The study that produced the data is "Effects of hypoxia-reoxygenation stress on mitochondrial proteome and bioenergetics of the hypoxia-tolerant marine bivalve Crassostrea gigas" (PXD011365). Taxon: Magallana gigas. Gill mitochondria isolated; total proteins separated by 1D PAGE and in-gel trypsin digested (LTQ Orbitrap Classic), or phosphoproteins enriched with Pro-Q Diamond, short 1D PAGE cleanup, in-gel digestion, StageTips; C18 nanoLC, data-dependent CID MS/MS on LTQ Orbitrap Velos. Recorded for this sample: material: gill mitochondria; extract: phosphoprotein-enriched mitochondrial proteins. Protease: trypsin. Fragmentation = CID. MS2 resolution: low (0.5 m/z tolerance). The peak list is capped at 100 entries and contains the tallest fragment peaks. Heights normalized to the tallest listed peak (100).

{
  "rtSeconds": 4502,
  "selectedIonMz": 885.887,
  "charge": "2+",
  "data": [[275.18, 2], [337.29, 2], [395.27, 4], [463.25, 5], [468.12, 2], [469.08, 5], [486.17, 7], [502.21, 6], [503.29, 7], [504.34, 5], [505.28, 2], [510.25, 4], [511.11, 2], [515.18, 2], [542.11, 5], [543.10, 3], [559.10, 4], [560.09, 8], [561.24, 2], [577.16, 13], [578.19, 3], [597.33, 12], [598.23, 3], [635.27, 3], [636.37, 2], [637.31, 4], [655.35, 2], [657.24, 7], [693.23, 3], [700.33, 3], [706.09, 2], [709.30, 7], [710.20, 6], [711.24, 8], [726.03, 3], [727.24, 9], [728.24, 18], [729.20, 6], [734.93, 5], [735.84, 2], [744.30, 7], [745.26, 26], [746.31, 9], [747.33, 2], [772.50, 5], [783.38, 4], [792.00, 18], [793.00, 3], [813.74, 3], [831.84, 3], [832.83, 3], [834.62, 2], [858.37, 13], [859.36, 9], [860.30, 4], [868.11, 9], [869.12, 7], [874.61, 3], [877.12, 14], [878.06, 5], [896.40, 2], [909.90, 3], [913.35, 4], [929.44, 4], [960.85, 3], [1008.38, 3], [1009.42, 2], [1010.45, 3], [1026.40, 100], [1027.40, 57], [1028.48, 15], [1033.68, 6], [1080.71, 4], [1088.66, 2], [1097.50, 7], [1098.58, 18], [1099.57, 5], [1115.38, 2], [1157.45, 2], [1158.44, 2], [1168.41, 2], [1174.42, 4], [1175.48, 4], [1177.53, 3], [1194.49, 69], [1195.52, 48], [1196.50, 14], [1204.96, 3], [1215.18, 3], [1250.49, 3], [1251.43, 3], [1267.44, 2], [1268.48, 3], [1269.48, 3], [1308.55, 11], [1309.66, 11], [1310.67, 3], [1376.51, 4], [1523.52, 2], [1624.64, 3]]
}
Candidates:
#1 TSNC[+57.0215]NPAPANFSDFTK (99%)
PTMs: carbamidomethylation on C4; Chemical formula: C75H111N21O27S; Theoretical neutral mass: 1769.7679 Da; Share of listed intensity explained: 59%; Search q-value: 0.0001
Peak identities:
y9 1026.40
y11 1194.49
y11 isotope 1195.52
b7 745.26
y14^2+ 792.00
b7-NH3 728.24
precursor-H2O^2+ 877.12
b5 577.16
y7 858.37
y5 597.33
y12 1308.55
y12 isotope 1309.66
b7-H2O or y6-NH3 727.24
b7 isotope 746.31
b5-NH3 560.09
y6 744.30
b6-NH3 657.24
y10 1097.50
b7-NH3 isotope 729.20
b4 463.25
b9 913.35
b11 1174.42
y8 929.44
b5-H2O 559.10
y3 395.27
y4 510.25
b13 1376.51
y9-H2O 1008.38
y5 isotope 598.23
b10-NH3 1010.45
b5 isotope 578.19
b15 1624.64
y11-NH3 1177.53
a3 275.18
b9-NH3 896.40
b11-NH3 1157.45
b5-NH3 isotope 561.24
b14 1523.52